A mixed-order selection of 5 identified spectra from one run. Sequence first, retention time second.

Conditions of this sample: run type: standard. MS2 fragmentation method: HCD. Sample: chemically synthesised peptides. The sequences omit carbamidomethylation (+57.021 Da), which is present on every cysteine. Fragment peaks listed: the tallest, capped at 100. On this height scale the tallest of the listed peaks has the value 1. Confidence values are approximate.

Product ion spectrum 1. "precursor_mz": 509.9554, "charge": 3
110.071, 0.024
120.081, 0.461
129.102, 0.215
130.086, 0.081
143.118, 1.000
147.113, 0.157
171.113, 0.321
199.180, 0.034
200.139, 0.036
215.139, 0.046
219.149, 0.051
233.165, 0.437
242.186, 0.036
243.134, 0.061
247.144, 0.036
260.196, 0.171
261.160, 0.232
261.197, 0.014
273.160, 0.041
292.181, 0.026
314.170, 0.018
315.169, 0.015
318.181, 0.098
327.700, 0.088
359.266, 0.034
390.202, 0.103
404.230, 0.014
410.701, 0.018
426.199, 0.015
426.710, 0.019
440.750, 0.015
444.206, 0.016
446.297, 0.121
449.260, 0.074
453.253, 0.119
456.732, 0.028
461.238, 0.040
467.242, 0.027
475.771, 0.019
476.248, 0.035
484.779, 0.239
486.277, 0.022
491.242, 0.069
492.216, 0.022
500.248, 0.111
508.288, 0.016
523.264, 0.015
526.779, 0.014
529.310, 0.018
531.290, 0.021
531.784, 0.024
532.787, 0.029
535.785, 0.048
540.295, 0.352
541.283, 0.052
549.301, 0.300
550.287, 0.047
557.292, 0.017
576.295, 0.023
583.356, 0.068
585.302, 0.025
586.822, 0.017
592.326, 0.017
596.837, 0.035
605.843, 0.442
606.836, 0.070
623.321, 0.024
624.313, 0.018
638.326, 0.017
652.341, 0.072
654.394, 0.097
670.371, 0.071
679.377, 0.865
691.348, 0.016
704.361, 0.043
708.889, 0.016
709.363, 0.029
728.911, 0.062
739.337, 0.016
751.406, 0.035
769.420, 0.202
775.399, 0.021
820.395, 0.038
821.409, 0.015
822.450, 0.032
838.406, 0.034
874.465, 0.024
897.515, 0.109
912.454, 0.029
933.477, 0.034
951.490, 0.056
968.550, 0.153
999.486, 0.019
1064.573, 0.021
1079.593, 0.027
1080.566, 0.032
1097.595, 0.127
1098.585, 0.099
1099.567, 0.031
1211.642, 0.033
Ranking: {"AVFLEAKDAHSVLK": "99%"}
Annotation: a2 = 143.118 | y12++ = 679.377 | immonium F = 120.081 | y11++ = 605.843 | int. FL-CO = 233.165 | y10-H2O++ = 540.295 | b2 = 171.113 | y10++ = 549.301 | y9++ = 484.779 | int. FL = 261.160 | y1-H2O = 129.102 | y7 = 769.420 | y2 = 260.196 | y1 = 147.113 | y9 = 968.550 | y10 = 1097.595 | y4 = 446.297 | y12+++ = 453.253 | y8 = 897.515 | int. FLE = 390.202 | b3 = 318.181 | y6 = 654.394 | y6++ = 327.700 | y1-NH3 = 130.086 | y8++ = 449.260 | y12-H2O++ = 670.371 | y5 = 583.356 | y13++ = 728.911 | int. LE = 243.134 | int. VF-CO = 219.149 | y4-NH3++ = 215.139 | int. FLEA = 461.238 | int. AK = 200.139 | y2-H2O = 242.186 | int. VF = 247.144 | y11-H2O++ = 596.837 | y7-H2O = 751.406 | y3 = 359.266 | y10-NH3 = 1080.566 | y10-H2O = 1079.593 | y5++ = 292.181 | b11++ = 585.302 | b8 = 874.465 | immonium H = 110.071 | b11-H2O++ = 576.295 | y13+++ = 486.277 | y9-H2O++ = 475.771 | int. LEA = 314.170 | int. EAKD = 444.206 | y8-NH3++ = 440.750 | int. AKD = 315.169 | y11+++ = 404.230
Eluted at 30.3 min

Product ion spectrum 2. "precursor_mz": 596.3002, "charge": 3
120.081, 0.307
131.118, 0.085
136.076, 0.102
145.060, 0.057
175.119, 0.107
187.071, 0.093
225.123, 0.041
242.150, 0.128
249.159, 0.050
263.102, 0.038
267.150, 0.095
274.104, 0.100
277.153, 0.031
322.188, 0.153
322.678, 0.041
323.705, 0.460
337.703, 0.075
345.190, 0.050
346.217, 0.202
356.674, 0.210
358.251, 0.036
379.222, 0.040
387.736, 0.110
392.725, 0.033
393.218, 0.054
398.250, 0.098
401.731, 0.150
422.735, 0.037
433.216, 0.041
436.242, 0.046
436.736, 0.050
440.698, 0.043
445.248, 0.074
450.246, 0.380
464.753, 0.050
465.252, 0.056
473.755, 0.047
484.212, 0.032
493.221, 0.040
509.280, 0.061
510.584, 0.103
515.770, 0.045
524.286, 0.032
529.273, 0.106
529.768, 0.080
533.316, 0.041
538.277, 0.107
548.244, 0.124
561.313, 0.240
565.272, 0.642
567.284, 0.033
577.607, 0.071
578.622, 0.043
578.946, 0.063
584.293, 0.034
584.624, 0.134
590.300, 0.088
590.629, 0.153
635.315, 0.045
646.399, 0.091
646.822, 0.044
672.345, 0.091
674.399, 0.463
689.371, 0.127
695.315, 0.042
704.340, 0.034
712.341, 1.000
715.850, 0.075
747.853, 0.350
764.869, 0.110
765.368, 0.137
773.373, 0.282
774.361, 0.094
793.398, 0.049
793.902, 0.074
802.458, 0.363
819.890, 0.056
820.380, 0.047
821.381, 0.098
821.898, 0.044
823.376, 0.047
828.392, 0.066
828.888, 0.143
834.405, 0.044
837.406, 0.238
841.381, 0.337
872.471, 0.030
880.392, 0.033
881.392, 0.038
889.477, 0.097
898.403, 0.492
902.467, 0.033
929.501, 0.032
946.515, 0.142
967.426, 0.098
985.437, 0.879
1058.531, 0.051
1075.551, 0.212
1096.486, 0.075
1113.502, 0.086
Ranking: {"LQRYLQSGEFDQFR": "99%"}
Annotation: y5 = 712.341 | y8 = 985.437 | y4 = 565.272 | y7 = 898.403 | b5 = 674.399 | y3 = 450.246 | b6 = 802.458 | y6 = 841.381 | immonium F = 120.081 | y12++ = 773.373 | b4 = 561.313 | y13++ = 837.406 | b9 = 1075.551 | y5++ = 356.674 | y2 = 322.188 | prec-NH3+++ = 590.629 | b6++ = 401.731 | y13-NH3++ = 828.888 | b8 = 946.515 | y12-NH3++ M+1 = 765.368 | b2 = 242.150 | y4-NH3 = 548.244 | y12-NH3++ = 764.869 | y1 = 175.119 | b9++ = 538.277 | b9-H2O++ = 529.273 | immonium Y = 136.076 | int. SGE = 274.104 | y8-H2O = 967.426 | b3 = 398.250 | int. GE = 187.071 | a5 = 646.399 | prec-H2O+++ = 590.300 | y9 = 1113.502 | b9-NH3++ = 529.768 | b5++ = 337.703 | b7++ = 445.248 | y13-H2O++ = 828.392 | int. SG = 145.060 | b8-H2O++ M+1 = 465.252 | b6-NH3++ = 393.218 | b9-NH3 = 1058.531 | b7-NH3++ = 436.736 | b8-H2O++ = 464.753 | int. YL-CO = 249.159 | b8++ = 473.755 | y6-H2O = 823.376 | b7-H2O++ = 436.242 | y7-H2O++ = 440.698 | y3-NH3 = 433.216 | b2-NH3 = 225.123 | a4 = 533.316 | y8++ = 493.221 | int. FD = 263.102 | y7-H2O M+1 = 881.392 | y7-H2O = 880.392 | b6-H2O++ = 392.725 | y8-H2O++ = 484.212 | int. YL = 277.153 | b7-NH3 = 872.471
Eluted at 35.0 min

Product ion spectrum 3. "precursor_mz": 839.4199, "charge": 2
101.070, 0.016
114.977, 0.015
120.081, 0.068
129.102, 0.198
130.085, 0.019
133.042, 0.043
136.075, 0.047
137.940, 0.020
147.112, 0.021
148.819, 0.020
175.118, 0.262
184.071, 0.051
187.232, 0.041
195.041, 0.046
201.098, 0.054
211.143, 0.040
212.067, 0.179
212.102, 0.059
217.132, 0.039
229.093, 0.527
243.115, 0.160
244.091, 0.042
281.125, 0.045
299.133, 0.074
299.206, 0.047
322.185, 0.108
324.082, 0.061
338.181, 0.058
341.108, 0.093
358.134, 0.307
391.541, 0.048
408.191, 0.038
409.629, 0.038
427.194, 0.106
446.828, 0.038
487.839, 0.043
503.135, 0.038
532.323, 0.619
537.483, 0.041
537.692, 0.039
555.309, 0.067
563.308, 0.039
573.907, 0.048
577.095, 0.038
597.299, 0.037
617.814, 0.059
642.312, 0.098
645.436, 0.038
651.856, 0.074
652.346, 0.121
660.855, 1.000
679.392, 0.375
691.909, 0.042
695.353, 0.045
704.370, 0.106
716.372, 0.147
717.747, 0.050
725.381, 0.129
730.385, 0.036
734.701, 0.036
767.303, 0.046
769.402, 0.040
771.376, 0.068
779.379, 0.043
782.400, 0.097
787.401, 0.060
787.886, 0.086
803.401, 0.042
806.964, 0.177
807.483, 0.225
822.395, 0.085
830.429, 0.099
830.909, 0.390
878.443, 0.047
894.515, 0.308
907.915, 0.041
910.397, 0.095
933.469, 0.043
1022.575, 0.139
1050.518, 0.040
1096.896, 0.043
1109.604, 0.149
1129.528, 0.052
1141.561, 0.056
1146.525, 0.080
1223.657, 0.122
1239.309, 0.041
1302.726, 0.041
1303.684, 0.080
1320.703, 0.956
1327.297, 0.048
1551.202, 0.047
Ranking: {"NNEPNSQSKFPIFR": "99%"}
Annotation: y11++ = 660.855 | y11 = 1320.703 | y4 = 532.323 | b2 = 229.093 | prec-NH3++ = 830.909 | y5 = 679.392 | y7 = 894.515 | b3 = 358.134 | y1 = 175.118 | y6 = 807.483 | b2-NH3 = 212.067 | y9 = 1109.604 | y12-H2O++ = 716.372 | y8 = 1022.575 | y12++ = 725.381 | y10 = 1223.657 | y11-NH3++ = 652.346 | y2 = 322.185 | int. PNSQ = 427.194 | y13++ = 782.400 | b3-NH3 = 341.108 | b10 = 1146.525 | y11-NH3 = 1303.684 | y11-H2O++ = 651.856 | int. PNS = 299.133 | immonium F = 120.081 | y9++ = 555.309 | int. PN = 212.102 | a2 = 201.098 | b7-NH3 = 767.303 | int. PNS-H2O = 281.125 | int. NE = 244.091 | int. PI = 211.143 | immonium Q = 101.070
Eluted at 53.7 min

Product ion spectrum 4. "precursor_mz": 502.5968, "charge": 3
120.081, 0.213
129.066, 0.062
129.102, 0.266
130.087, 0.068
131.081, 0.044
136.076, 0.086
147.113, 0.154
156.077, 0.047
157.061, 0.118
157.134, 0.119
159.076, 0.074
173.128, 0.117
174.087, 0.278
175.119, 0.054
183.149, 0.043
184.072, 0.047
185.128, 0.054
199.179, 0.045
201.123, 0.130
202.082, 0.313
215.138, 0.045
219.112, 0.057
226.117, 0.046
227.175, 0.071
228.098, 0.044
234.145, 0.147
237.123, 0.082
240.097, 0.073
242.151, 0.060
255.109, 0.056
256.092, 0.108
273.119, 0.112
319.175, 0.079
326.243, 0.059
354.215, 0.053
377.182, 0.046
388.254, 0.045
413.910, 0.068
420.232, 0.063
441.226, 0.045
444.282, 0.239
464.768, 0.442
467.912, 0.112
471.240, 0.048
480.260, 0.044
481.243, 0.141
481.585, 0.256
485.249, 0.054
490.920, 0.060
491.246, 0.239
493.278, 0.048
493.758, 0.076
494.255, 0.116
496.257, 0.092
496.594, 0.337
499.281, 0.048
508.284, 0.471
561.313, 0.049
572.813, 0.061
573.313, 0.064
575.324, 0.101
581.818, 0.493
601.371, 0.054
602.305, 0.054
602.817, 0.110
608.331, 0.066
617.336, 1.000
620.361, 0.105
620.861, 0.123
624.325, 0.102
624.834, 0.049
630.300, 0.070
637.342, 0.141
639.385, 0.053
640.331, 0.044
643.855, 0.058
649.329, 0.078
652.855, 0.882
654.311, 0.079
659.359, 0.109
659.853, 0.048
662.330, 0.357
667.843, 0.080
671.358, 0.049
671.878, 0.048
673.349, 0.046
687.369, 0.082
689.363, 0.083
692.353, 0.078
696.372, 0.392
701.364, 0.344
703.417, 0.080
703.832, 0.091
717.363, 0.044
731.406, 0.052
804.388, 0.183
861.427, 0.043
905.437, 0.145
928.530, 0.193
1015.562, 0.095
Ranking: {"NSAAFSPQKMPLSK": "99%"}
Annotation: y11++ = 617.336 | y12++ = 652.855 | y10++ = 581.818 | y9++ = 508.284 | y8++ = 464.768 | y13++ = 696.372 | prec-H2O+++ = 496.594 | b2 = 202.082 | a2 = 174.087 | y1-H2O = 129.102 | y4 = 444.282 | immonium F = 120.081 | y8 = 928.530 | y1 = 147.113 | y2 = 234.145 | int. LS = 201.123 | int. LS-CO = 173.128 | b3 = 273.119 | b3-NH3 = 256.092 | y5 = 575.324 | y9 = 1015.562 | y13-H2O++ = 687.369 | y6 = 703.417 | int. SA = 159.076 | y1-NH3 = 130.087 | y11-H2O++ = 608.331 | y10-H2O++ M+1 = 573.313 | y10-H2O++ = 572.813 | y12-H2O++ = 643.855 | int. AF = 219.112 | b3-H2O = 255.109 | int. PQK = 354.215 | y9-H2O++ = 499.281 | b2-H2O = 184.072 | int. SAAF = 377.182 | int. PQ = 226.117 | int. SA-CO = 131.081
Eluted at 28.8 min

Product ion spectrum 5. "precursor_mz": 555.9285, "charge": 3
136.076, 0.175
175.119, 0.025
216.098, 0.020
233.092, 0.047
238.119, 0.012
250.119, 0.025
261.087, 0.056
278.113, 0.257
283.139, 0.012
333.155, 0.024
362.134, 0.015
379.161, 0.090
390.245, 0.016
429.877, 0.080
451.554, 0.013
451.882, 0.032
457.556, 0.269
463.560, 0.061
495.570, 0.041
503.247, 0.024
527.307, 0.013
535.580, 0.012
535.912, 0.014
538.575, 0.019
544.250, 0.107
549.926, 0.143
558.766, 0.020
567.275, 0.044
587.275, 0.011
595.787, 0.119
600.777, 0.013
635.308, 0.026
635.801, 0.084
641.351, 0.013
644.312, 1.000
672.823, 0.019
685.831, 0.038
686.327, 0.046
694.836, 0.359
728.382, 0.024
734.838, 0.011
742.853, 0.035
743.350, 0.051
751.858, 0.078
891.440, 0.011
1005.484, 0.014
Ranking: {"YNTPGQNYSNHSKR": "99%"}
Annotation: y11++ = 644.312 | y12++ = 694.836 | b2 = 278.113 | immonium Y = 136.076 | prec-H2O+++ = 549.926 | y10++ = 595.787 | b3 = 379.161 | y11-NH3++ = 635.801 | y11+++ = 429.877 | y13++ = 751.858 | y12+++ = 463.560 | b2-NH3 = 261.087 | y13-NH3++ = 743.350 | y12-NH3++ = 686.327 | y9++ = 567.275 | y12-H2O++ = 685.831 | y13-H2O++ = 742.853 | y11-H2O++ = 635.308 | a2 = 250.119 | y1 = 175.119 | y8++ = 503.247 | y6 = 728.382 | int. NT = 216.098 | y9-NH3++ = 558.766 | y3 = 390.245 | b3-NH3 = 362.134 | y8 = 1005.484 | y5 = 641.351 | y4 = 527.307 | int. PGQ = 283.139 | y7 = 891.440 | y10-NH3++ = 587.275
Eluted at 13.2 min